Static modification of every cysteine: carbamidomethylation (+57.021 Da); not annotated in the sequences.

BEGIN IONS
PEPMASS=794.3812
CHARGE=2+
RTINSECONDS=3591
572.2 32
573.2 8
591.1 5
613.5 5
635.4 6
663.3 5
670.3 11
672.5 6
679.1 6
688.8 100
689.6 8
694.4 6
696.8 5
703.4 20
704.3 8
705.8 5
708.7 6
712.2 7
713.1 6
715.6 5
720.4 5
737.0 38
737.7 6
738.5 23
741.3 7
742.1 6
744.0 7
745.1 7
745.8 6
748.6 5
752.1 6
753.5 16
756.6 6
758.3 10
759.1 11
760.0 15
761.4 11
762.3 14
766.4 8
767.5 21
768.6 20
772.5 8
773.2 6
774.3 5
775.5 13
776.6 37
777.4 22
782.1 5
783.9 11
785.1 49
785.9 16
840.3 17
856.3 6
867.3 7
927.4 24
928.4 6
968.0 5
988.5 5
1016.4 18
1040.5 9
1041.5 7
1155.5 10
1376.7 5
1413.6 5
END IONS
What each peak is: precursor-H2O++ = 785.1 | y5 = 572.2 | y8 = 927.4 | y6 = 703.4 | b9 = 1016.4 | y7 = 840.3 | y12++ = 670.3 | y10 = 1155.5 | y9 = 1040.5 | y5 iso1 = 573.2 | y6 iso1 = 704.3 | b8-H2O = 867.3 | y9 iso1 = 1041.5 | y8 iso1 = 928.4 | b13 = 1413.6 | a9 = 988.5
Interpretation: FTLADLSHMPNADR 99%
Molecular formula: C68H106N20O22S | Mass error: -2.1 ppm | Bond coverage: 8 of 13 | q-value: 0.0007 | Measured neutral mass: 1586.748 Da | Order not shown by the fragments: F1-T2, L3-A4, P10-D13

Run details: The proteins had been digested by trypsin. Fragmentation method: CID. MS2 resolution: low (0.5 m/z tolerance).